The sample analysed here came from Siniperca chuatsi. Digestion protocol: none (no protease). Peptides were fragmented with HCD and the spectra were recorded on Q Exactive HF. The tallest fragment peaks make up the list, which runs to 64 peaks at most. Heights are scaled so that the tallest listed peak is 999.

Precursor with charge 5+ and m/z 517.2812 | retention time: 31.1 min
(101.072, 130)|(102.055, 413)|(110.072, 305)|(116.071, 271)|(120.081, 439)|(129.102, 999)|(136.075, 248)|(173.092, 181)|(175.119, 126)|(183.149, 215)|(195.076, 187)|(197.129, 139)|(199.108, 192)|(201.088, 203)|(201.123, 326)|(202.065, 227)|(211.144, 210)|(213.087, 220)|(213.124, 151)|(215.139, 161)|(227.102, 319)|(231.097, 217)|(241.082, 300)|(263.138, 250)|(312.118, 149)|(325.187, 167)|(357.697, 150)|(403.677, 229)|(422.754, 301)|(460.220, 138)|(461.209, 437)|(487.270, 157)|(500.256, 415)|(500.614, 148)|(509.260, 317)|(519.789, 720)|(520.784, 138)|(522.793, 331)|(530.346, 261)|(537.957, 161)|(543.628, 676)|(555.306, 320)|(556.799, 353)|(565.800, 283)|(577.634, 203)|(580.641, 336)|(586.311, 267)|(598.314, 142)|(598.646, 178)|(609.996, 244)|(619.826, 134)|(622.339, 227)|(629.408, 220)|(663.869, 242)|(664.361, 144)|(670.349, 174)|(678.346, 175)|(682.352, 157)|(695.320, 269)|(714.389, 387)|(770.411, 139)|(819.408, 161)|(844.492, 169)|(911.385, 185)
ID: RVAPEEHPTLLTEAPLNPKANRE, probability 90%
Modifications: none; Chemical formula: C112H184N34O36; Calculated monoisotopic mass: 2581.3612 Da; Bond coverage: 9 of 22; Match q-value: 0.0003; Observed mass: 2581.370 Da; Residues the ladder does not order: R1-E6, P8-T9, P15-N17, P18-E23
Ion assignments: 102.055 [Imm-E], 110.072 [Imm-H], 120.081 [b2-NH3(2+)], 325.187 [int. PLN], 357.697 [y6(2+)], 500.256 [b9-H2O(2+)], 509.260 [b9(2+)], 519.789 [y9(2+)], 555.306 [y10(2+)], 556.799 [b10-H2O(2+)], 565.800 [b10(2+)], 619.826 [y11(2+)], 622.339 [b11(2+)], 663.869 [b12-H2O(2+)], 670.349 [y12(2+)], 682.352 [b6], 714.389 [y6], 819.408 [b7]